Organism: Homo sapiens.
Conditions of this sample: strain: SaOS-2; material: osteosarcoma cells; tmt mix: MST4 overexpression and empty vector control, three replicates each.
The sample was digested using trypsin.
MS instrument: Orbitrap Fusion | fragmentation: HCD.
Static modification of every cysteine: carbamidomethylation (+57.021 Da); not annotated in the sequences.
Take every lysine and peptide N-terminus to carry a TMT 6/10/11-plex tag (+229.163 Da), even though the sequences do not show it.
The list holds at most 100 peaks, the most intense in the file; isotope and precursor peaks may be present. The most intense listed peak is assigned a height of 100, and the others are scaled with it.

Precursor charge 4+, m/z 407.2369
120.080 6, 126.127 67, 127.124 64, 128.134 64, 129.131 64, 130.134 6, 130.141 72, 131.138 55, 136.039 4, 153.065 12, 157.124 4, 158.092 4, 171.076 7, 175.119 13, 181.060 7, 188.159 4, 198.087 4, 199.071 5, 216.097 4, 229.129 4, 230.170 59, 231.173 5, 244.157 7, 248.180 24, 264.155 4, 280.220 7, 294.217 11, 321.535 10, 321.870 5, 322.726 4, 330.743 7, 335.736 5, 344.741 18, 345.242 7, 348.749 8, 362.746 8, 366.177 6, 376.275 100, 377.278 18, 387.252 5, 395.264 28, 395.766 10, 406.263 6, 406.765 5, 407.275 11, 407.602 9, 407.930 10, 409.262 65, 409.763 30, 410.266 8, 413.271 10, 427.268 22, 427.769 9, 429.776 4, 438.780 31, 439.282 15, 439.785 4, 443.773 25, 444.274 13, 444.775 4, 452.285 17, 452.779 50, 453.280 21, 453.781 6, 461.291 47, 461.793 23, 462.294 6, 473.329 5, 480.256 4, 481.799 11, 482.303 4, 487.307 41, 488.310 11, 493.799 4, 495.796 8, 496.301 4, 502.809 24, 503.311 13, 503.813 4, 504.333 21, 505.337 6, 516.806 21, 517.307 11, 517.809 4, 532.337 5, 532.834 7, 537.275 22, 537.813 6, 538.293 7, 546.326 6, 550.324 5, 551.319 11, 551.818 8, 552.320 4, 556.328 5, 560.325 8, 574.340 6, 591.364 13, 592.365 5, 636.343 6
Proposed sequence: KHEHVGSFAR
Match confidence: strong, 90%
Mods: only the fixed ones; Molecular formula: C67[13C]8H118N20[15N]2O18; Monoisotopic mass: 1624.9204 Da; Error: -1.1 ppm; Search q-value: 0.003
What each peak is: 120.080 imm(F); 126.127 tag reporter; 127.124 tag reporter; 128.134 tag reporter; 129.131 tag reporter; 130.134 tag reporter; 130.141 tag reporter; 131.138 tag reporter; 158.092 y1-NH3; 175.119 y1; 229.129 y2-NH3; 230.170 intact tag; 231.173 intact tag isotope; 294.217 b1++; 362.746 b2++; 427.268 b3++; 427.769 b3++ isotope; 480.256 y4; 495.796 b4++; 496.301 b4++ isotope; 537.275 y5; 636.343 y6